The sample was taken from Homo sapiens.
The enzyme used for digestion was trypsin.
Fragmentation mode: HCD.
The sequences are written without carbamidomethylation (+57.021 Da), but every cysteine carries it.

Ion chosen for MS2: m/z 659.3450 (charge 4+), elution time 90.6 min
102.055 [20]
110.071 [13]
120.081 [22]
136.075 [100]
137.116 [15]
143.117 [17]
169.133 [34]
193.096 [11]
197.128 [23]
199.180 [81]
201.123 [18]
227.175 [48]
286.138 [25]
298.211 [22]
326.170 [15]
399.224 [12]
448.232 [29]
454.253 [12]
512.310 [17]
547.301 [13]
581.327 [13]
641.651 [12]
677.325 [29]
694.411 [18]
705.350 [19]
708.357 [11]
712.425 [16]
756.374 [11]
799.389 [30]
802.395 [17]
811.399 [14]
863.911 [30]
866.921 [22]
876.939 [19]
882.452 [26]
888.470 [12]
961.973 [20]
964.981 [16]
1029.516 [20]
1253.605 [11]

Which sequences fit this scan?
LIAVDISPVESTGVSHFATYVAAMR (99%)

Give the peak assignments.
Imm-E = 102.055, Imm-H = 110.071, Imm-F = 120.081, Imm-Y = 136.075, internal PV-CO = 169.133, internal PV = 197.128, a2 = 199.180, internal IS = 201.123, b2 = 227.175, internal AVD = 286.138, b3 = 298.211, internal PVE = 326.170, internal IAVD = 399.224, y4 = 448.232, b5 = 512.310, y5 = 547.301, y18+++ = 641.651, b7-H2O = 694.411, y13++ = 705.350, y20+++ = 708.357, b7 = 712.425, y15++ = 799.389, y16++ = 863.911, y8 = 882.452, y18++ = 961.973, y9 = 1029.516, y11 = 1253.605

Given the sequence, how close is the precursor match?
m/z calculated: 659.3454. Resulting error: -0.5 ppm.

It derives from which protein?
sn-1-specific diacylglycerol lipase ABHD11 (ABHD11, Q8NFV4), residues 152 to 176.

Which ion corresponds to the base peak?
m/z 136.075 corresponds to Imm-Y, i.e. the immonium ion of tyrosine.

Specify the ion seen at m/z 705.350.
You are looking at y13++ at m/z 705.350, which corresponds to the last 13 residues (GVSHFATYVAAMR), charge 2+.